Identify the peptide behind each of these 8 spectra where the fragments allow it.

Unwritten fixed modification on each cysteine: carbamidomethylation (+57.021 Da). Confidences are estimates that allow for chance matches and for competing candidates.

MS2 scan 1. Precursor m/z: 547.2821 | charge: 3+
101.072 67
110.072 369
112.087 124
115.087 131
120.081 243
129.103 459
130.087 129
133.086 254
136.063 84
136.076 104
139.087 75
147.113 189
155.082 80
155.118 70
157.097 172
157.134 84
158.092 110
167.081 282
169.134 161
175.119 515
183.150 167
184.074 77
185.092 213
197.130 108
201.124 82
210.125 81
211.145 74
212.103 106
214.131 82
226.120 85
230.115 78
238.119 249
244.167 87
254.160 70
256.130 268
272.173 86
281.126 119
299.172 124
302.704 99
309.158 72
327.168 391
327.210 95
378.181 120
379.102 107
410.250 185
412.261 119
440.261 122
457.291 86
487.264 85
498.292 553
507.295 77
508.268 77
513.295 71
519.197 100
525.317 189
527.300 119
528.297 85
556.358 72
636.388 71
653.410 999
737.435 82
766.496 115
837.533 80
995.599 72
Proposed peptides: not identified

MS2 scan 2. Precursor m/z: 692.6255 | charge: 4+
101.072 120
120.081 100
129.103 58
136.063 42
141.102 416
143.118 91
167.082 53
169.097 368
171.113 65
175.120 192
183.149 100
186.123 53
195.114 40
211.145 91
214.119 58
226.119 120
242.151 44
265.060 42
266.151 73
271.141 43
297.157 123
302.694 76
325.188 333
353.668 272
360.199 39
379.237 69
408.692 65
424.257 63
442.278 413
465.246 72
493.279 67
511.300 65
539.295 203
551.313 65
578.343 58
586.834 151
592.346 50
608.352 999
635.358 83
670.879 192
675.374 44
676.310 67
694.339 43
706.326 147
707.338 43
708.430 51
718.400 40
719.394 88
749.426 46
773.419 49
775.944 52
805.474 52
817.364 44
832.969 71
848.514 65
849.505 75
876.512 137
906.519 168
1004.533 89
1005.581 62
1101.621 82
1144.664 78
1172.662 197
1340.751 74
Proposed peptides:
* APPPRFPLPQAPAPLNVGLQPS[Phospho]PAVR | very high
Monoisotopic mass: 2766.4735 Da
Precursor error: -0.2 ppm
Bonds covered: 12 of 25
Peak identities: {"imm. Q": 101.072, "imm. F": 120.081, "a2": 141.102, "int GL-CO": 143.118, "b2": 169.097, "int GL": 171.113, "y1": 175.120, "int PL-CO": 183.149, "int NV-CO": 186.123, "int PP": 195.114, "int PL": 211.145, "int NV": 214.119, "int PQ": 226.119, "int LQ": 242.151, "int PS[Phospho]": 265.060, "b3": 266.151, "int NVG": 271.141, "int PQA": 297.157, "int PLN": 325.188, "y6 2+": 353.668, "int PAPL": 379.237, "y7-H2O 2+": 408.692, "int PLNV": 424.257, "y4": 442.278, "int PQAPA": 465.246, "int PAPLN": 493.279, "y5-H3PO4": 511.300, "b10 2+": 551.313, "b11 2+": 586.834, "int PAPLNV": 592.346, "y6-H3PO4": 608.352, "b12 2+": 635.358, "b13 2+": 670.879, "y6": 706.326, "y6 isotope": 707.338, "int PPRFPL": 708.430, "y15-H3PO4 2+": 749.426, "b15 2+": 775.944, "y7-NH3": 817.364, "b16 2+": 832.969, "a8": 848.514, "b8": 876.512, "y9-H3PO4": 906.519, "y10-H3PO4": 1005.581, "b10": 1101.621, "a11": 1144.664, "b11": 1172.662, "b13": 1340.751}

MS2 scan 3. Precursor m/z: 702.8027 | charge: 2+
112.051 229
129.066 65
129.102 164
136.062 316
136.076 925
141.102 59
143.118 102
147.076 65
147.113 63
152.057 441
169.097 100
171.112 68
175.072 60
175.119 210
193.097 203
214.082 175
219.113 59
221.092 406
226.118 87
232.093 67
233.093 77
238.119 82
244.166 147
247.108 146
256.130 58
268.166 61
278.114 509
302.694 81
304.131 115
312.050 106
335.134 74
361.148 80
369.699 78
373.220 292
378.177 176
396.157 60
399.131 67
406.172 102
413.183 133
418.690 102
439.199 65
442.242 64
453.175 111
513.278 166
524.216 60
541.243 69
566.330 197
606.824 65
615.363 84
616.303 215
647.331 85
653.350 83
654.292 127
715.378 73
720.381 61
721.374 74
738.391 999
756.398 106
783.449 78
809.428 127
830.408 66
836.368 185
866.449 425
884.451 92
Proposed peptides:
* YGGYGAPQAS[Phospho]PTR | very high
Monoisotopic mass: 1403.5871 Da
Precursor error: +2.7 ppm
Bonds covered: 5 of 12
Peak identities: {"int GA": 129.066, "imm. Y": 136.076, "int AP-CO": 141.102, "int AP": 169.097, "y1": 175.119, "a2": 193.097, "b2": 221.092, "int PQ": 226.118, "b3": 278.114, "int GGYG": 335.134, "y7-H3PO4 2+": 369.699, "y3": 373.220, "y7 2+": 418.690, "y4-H3PO4": 442.242, "y5-H3PO4": 513.278, "y7-H3PO4": 738.391, "y8-H3PO4": 809.428, "y7": 836.368, "y9-H3PO4": 866.449}

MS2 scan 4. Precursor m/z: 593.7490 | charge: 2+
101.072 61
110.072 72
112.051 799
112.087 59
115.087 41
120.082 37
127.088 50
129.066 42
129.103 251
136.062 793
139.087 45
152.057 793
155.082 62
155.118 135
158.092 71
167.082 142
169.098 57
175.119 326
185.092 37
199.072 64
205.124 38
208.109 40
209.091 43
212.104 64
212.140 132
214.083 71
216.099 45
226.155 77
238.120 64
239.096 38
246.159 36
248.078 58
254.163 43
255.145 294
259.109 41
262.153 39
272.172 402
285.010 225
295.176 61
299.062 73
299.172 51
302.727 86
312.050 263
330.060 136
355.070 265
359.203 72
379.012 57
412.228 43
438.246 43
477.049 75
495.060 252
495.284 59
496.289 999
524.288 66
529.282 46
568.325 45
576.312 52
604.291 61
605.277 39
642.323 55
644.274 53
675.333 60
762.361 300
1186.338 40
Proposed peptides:
* SGS[Phospho]ISAMNSPR | moderate
* S[Phospho]GSISAMNSPR | very low
Peak identities (top candidate): {"imm. R-NH3": 112.087, "y1-NH3": 158.092, "y1": 175.119, "b3-H3PO4": 214.083, "y2-H2O": 254.163, "y2-NH3": 255.145, "y2": 272.172, "b3": 312.050, "y3": 359.203, "y5": 604.291, "y6": 675.333, "y7": 762.361}

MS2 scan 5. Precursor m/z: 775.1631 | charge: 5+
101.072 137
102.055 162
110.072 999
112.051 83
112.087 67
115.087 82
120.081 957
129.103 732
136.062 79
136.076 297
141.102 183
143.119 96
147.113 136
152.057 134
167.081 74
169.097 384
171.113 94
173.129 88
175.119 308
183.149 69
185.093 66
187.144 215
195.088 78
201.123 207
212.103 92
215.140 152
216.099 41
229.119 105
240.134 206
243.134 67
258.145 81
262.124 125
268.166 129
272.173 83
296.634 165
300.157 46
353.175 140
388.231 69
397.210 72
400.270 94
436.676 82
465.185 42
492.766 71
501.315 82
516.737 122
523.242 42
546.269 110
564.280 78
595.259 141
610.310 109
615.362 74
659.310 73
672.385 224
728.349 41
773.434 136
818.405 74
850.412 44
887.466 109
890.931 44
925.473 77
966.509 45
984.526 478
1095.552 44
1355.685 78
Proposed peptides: no reliable match

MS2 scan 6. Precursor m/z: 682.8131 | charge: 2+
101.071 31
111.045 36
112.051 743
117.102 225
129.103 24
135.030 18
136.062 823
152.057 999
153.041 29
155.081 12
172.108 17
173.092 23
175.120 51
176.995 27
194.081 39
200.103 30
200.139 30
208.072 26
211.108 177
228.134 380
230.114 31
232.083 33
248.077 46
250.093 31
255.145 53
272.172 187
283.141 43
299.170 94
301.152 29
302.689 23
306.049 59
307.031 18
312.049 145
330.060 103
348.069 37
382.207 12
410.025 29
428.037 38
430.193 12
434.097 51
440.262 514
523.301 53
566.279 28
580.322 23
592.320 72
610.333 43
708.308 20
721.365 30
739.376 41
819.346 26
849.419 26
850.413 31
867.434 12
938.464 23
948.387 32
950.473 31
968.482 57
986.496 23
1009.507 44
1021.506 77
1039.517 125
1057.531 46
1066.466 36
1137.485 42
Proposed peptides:
* VQATQEST[Phospho]PAPR | high
* VQATQES[Phospho]TPAPR | very low
Monoisotopic mass: 1363.6133 Da
Precursor error: -1.2 ppm
Bonds covered: 6 of 11
Peak identities (top candidate): {"imm. Q": 101.071, "y1": 175.120, "a2": 200.139, "b2-NH3": 211.108, "b2": 228.134, "y2-NH3": 255.145, "y2": 272.172, "int QAT-H2O": 283.141, "b3": 299.170, "int QAT": 301.152, "b4-H2O": 382.207, "int ATQE": 430.193, "y4": 440.262, "y5-H3PO4": 523.301, "y6-H3PO4": 610.333, "y6": 708.308, "y7-H3PO4": 739.376, "y7-H2O": 819.346, "y8-H3PO4": 867.434, "y8-NH3": 948.387, "y9-H3PO4": 968.482, "y10-H3PO4": 1039.517, "y9": 1066.466, "y10": 1137.485}

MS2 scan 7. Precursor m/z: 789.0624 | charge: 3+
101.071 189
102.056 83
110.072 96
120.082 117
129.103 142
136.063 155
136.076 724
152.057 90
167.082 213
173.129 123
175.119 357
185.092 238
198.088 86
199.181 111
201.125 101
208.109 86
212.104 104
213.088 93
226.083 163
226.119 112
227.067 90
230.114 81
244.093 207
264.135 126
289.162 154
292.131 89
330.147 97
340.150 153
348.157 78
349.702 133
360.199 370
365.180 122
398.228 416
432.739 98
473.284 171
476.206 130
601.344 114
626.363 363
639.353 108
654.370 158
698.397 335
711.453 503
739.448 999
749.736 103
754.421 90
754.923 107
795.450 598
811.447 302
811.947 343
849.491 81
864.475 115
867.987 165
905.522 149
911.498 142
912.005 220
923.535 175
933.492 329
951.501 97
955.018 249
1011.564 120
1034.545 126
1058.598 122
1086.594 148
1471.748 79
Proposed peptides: none found

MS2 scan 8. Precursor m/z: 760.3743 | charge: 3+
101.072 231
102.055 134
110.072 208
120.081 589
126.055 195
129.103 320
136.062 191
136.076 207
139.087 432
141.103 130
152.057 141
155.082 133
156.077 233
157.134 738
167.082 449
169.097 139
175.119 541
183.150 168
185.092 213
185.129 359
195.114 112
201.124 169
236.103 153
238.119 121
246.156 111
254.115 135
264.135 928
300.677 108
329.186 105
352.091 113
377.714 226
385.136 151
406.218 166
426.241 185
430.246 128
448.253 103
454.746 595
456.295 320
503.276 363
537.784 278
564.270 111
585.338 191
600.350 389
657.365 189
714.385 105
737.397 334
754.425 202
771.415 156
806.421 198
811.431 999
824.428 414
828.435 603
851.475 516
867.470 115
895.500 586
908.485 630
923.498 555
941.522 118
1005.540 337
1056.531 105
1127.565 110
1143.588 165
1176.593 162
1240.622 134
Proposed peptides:
* APSRLPDSVPSS[Phospho]PPPEEPLAR | moderate
* APSRLPDSVPS[Phospho]SPPPEEPLAR | very low
Peak identities (top candidate): {"imm. E": 102.055, "a2": 141.103, "b2": 169.097, "y1": 175.119, "b3-H2O": 238.119, "y2": 246.156, "int PSS[Phospho]": 352.091, "y7 2+": 406.218, "y8 2+": 454.746, "y4": 456.295, "y9 2+": 503.276, "y10-H3PO4 2+": 537.784, "y5": 585.338, "y6": 714.385, "b7": 737.397, "b8-H2O": 806.421, "y7": 811.431, "b8": 824.428, "a9": 895.500, "y8": 908.485, "b9": 923.498, "y9": 1005.540, "b12-H3PO4": 1176.593}

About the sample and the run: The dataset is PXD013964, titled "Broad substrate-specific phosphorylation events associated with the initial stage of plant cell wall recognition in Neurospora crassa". Material from Neurospora crassa was analysed. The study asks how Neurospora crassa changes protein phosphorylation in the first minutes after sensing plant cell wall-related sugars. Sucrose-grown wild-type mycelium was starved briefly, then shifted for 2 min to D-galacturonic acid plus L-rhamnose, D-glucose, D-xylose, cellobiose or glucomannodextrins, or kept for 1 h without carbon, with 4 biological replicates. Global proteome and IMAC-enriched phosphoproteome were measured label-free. The spectra were recorded on Q Exactive.